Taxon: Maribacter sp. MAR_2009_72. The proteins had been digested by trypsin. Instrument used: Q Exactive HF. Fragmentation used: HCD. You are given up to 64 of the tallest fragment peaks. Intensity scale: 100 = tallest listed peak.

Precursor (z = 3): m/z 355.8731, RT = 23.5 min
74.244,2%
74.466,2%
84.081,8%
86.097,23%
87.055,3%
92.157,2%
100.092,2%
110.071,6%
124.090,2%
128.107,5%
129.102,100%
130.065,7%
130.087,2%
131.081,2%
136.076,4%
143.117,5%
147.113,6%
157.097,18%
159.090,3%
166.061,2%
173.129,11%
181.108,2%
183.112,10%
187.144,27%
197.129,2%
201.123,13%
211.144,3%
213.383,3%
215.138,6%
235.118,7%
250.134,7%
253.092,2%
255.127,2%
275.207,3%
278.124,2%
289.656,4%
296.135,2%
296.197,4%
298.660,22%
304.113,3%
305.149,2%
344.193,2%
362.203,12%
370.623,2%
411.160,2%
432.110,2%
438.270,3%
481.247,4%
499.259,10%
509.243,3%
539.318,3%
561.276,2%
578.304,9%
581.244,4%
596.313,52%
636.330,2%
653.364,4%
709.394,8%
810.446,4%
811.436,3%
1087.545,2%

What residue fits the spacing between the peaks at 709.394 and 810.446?
Peak-to-peak difference 101.052; matches threonine (T), residue mass 101.048.

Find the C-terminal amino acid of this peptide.
Residue: lysine (K).

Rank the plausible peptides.
GVVTLPHGTGK
Estimated confidence: 0.99

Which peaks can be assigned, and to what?
84.081 imm K-NH3, 86.097 imm L/I, 110.071 imm H, 129.102 a(2), 130.087 y(1)-NH3, 147.113 y(1), 157.097 b(2), 173.129 internal-VT-CO, 183.112 internal-VT-H2O, 187.144 internal-TL-CO, 197.129 internal-TL-H2O, 201.123 internal-VT, 211.144 internal-LP, 215.138 internal-TL, 235.118 internal-PH, 250.134 y(5)^2, 289.656 y(6)-H2O^2, 298.660 y(6)^2, 344.193 y(4)-H2O, 362.203 y(4), 481.247 y(5)-H2O, 499.259 y(5), 578.304 y(6)-H2O, 596.313 y(6), 709.394 y(7), 810.446 y(8)
Looks chimeric with: SAHDWAVNTYKK (4+, m/z 355.68): 275.207 y(2), 296.135 b(3), 411.160 b(4), 438.270 y(3), 539.318 y(4), 653.364 y(5)